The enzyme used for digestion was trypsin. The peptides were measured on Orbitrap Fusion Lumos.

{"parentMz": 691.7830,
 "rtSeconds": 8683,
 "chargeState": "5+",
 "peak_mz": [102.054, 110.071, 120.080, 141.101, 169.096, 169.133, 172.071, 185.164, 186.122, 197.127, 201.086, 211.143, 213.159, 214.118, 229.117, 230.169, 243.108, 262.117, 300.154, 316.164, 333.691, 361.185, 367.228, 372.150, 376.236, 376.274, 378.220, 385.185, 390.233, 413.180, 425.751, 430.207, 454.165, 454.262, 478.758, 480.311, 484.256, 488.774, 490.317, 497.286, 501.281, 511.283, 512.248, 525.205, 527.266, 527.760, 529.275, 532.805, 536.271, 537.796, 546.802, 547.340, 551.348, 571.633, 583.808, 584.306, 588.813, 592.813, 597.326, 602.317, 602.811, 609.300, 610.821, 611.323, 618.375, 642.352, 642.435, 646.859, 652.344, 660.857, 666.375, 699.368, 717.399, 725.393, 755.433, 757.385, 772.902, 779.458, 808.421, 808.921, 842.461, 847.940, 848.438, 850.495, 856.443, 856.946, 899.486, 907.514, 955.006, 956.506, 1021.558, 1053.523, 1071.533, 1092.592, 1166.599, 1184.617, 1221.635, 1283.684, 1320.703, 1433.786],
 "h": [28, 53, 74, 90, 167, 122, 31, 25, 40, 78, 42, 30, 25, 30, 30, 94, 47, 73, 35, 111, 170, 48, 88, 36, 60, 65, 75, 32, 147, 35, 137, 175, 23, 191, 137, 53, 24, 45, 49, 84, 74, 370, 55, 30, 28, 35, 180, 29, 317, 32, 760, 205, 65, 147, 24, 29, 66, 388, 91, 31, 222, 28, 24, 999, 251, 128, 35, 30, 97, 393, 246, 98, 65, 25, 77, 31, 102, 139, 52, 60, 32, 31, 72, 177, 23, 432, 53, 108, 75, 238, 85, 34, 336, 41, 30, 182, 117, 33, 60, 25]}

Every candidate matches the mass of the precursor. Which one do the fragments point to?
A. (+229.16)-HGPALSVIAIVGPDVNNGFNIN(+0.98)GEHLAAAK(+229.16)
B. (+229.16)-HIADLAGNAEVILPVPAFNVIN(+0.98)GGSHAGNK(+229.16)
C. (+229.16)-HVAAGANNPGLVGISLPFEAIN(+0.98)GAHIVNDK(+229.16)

Answer: B, (+229.16)-HIADLAGNAEVILPVPAFNVIN(+0.98)GGSHAGNK(+229.16). How many b and y ions match? 2 for A, 43 for B and 3 for C.

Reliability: 0.99
Marked peaks: immonium E = 102.054, immonium H = 110.071, immonium F = 120.080, int. PA-CO = 141.101, int. PA = 169.096, int. PV-CO = 169.133, int. GN = 172.071, int. VI-CO = 185.164, int. NV-CO = 186.122, int. PV = 197.127, int. AE = 201.086, int. LP = 211.143, int. VI = 213.159, int. NV = 214.118, int. DL = 229.117, whole tag = 230.169, int. AGN = 243.108, int. FN = 262.117, int. IAD = 300.154, int. PAF = 316.164, b4 2+ = 333.691, int. FNV = 361.185, b1 = 367.228, int. GNAE = 372.150, y1 = 376.274, y5 2+ = 378.220, b5 2+ = 390.233, b6 2+ = 425.751, int. PAFN = 430.207, b7 2+ = 454.262, y8 2+ = 478.758, b2 = 480.311, y2 = 490.317, b8 2+ = 511.283, y9-H2O 2+ = 527.266, y9-NH3 2+ = 527.760, int. PAFNV = 529.275, y9 2+ = 536.271, b9-H2O 2+ = 537.796, b9 2+ = 546.802, y3 = 547.340, b3 = 551.348, y15 3+ = 571.633, y10-H2O 2+ = 583.808, y10-H2O 2+ 13C = 584.306, y10 2+ = 592.813, b10-H2O 2+ = 602.317, b10-NH3 2+ = 602.811, b10 2+ = 611.323, y4 = 618.375, y11 2+ = 642.352, b11-NH3 2+ = 652.344, b11 2+ = 660.857, b4 = 666.375, y12 2+ = 699.368, b12 2+ = 717.399, y5 = 755.433, y13 2+ = 772.902, b5 = 779.458, y14 2+ = 808.421, y14 2+ 13C = 808.921, y6 = 842.461, y15-H2O 2+ = 847.940, y15-NH3 2+ = 848.438, b6 = 850.495, y15 2+ = 856.946, y7 = 899.486, b7 = 907.514, y17 2+ = 955.006, y8 = 956.506, b8 = 1021.558, y9-H2O = 1053.523, y9 = 1071.533, b9 = 1092.592, y10-H2O = 1166.599, y10 = 1184.617, b10 = 1221.635, y11 = 1283.684, b11 = 1320.703, b12 = 1433.786